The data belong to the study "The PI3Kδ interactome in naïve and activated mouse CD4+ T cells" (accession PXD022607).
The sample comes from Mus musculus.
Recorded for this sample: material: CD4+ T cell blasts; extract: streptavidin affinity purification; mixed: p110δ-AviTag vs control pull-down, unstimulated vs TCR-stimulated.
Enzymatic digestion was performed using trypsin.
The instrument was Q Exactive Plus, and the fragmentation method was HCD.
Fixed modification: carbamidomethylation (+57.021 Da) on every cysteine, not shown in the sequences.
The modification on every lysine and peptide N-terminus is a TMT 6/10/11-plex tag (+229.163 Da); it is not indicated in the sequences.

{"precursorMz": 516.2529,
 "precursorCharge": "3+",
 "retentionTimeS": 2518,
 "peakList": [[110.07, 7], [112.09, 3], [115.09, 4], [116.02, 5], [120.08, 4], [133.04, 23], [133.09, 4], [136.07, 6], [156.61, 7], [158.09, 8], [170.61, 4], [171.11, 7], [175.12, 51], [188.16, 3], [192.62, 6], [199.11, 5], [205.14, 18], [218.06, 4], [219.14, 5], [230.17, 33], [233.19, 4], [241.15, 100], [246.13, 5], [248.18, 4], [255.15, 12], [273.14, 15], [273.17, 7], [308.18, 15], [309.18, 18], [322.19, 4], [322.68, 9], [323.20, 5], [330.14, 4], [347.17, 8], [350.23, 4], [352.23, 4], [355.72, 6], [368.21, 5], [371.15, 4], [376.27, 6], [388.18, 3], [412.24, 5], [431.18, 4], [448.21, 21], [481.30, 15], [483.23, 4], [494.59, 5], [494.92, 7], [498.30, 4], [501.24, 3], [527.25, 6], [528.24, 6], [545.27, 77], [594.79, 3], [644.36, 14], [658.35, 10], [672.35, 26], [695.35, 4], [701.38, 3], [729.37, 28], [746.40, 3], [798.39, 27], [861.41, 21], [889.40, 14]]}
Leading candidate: EQNQCLGPDTR
Match confidence: 50%
Alternative assignments: EQNQCLPGDTR [45%]
The peaks leave doubt about the order of one residue pair.
Measured neutral mass: 1545.737 Da
Labelled peaks, taking the likeliest candidate:
175.12,y1
545.27,y5
273.14,y5++
658.35,y6
729.37,b4
889.40,b5
158.09,y1-NH3
527.25,y5-H2O
528.24,y5-NH3
701.38,a4
861.41,a5
371.15,GPDT internal
112.09,immonium R-NH3
133.04,immonium C(cam)
230.17,cleaved tag